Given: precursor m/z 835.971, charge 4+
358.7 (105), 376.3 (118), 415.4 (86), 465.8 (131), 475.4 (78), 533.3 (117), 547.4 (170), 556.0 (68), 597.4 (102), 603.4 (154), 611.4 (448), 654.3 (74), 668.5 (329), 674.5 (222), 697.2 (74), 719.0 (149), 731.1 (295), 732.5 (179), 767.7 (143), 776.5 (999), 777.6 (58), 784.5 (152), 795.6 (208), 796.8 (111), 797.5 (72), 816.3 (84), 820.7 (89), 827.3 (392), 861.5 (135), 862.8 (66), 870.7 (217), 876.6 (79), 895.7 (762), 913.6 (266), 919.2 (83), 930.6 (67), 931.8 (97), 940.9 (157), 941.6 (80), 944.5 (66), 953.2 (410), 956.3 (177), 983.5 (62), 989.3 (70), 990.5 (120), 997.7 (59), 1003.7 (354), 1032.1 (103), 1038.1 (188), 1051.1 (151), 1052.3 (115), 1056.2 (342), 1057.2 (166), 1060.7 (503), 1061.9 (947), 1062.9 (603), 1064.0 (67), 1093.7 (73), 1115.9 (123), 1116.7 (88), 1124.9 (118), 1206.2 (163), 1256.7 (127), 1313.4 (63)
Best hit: (+229.16)-K(+229.16)ELTYQNTDLSEIK(+229.16)EEEQVK(+229.16) (confidence 99%)
Monoisotopic mass: 3339.8585 Da
Species: Homo sapiens
Order not shown by the fragments: L10-S11
Peak annotations:
358.7 105 b2++
376.3 118 y1
415.4 86 b3++
465.8 131 b4++
475.4 78 y2
533.3 117 unknown
547.4 170 b5++
556.0 68 unknown
597.4 102 unknown
603.4 154 y3
611.4 448 b6++
654.3 74 unknown
668.5 329 b7++
674.5 222 y7++
697.2 74 unknown
719.0 149 b8++
731.1 295 y8++
732.5 179 y4
767.7 143 unknown
776.5 999 b9++
777.6 58 unknown
784.5 152 unknown
795.6 208 y9++
796.8 111 unknown
797.5 72 unknown
816.3 84 unknown
820.7 89 unknown
827.3 392 unknown
861.5 135 y5
862.8 66 unknown
870.7 217 b16+++
876.6 79 b11++
895.7 762 y11++
913.6 266 b4-NH3 or b17+++
919.2 83 y19+++
930.6 67 b4
931.8 97 unknown
940.9 157 b12++
941.6 80 unknown
944.5 66 unknown
953.2 410 y12++
956.3 177 unknown
983.5 62 unknown
989.3 70 unknown
990.5 120 y6
997.7 59 b13++
1003.7 354 y13++
1032.1 103 unknown
1038.1 188 unknown
1051.1 151 unknown
1052.3 115 unknown
1056.2 342 unknown
1057.2 166 unknown
1060.7 503 y14++
1061.9 947 unknown
1062.9 603 unknown
1064.0 67 unknown
1093.7 73 b5
1115.9 123 unknown
1116.7 88 unknown
1124.9 118 y15++
1206.2 163 y16++
1256.7 127 y17++
1313.4 63 y18++

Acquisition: The sample analysed here came from Homo sapiens. Sample conditions: fraction: 2. The proteins were cleaved with trypsin. Acquisition: CID on Orbitrap Fusion Lumos. Fragment tolerance: 0.5 m/z.